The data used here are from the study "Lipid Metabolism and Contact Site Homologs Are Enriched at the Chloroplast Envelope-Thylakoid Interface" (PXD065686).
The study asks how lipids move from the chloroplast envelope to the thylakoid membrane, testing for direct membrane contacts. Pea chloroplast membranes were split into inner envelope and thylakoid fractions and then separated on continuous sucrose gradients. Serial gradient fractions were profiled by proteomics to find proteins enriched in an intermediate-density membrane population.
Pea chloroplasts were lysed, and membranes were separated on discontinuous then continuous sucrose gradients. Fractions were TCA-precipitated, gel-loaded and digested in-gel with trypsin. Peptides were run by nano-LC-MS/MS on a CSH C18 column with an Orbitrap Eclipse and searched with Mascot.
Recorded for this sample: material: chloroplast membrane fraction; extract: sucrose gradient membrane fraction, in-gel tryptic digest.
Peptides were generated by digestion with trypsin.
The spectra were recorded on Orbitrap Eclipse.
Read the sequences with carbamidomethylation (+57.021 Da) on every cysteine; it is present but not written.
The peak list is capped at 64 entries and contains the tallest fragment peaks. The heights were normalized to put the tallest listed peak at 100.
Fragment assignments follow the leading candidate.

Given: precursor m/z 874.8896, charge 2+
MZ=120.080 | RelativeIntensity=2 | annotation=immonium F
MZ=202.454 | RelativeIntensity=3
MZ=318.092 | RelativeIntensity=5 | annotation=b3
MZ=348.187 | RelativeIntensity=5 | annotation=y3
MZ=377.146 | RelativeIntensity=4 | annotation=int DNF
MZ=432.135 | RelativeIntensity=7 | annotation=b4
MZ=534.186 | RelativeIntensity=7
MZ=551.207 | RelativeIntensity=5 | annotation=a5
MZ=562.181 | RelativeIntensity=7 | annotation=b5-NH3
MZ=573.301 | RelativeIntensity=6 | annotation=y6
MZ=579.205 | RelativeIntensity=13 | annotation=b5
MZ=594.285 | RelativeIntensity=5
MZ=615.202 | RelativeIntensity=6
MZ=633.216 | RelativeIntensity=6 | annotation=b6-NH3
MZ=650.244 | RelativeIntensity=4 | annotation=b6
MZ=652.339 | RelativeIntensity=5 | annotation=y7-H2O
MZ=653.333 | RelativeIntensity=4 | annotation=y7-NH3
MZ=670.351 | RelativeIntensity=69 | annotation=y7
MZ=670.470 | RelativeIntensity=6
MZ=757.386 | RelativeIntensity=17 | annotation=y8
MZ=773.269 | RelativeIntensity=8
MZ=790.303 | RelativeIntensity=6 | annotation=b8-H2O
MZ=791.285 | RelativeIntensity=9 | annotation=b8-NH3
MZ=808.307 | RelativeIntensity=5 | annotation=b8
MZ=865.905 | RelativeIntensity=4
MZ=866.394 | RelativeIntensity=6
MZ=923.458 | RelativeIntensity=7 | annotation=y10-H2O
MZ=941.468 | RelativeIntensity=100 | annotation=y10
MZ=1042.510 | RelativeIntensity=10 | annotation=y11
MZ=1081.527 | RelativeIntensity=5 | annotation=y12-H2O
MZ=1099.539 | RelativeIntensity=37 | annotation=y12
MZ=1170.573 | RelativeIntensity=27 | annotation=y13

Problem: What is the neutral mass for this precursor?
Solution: 1747.765 Da; that is (m/z − 1.00728) times 2.

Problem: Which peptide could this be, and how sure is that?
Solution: SDDNFAGTPSSPPGANSK
Est. probability: 99%

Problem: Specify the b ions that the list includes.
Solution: b3, b4, b5, b6 and b8.

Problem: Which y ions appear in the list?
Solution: y3, y6, y7, y8, y10, y11, y12 and y13.

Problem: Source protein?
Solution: Uncharacterized protein (KIW84_051591, A0A9D4WMH7, Pisum sativum), residues 541 to 558.

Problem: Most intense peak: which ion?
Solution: The peak at m/z 941.468 is y10: the last 10 residues (PSSPPGANSK), charge 1+.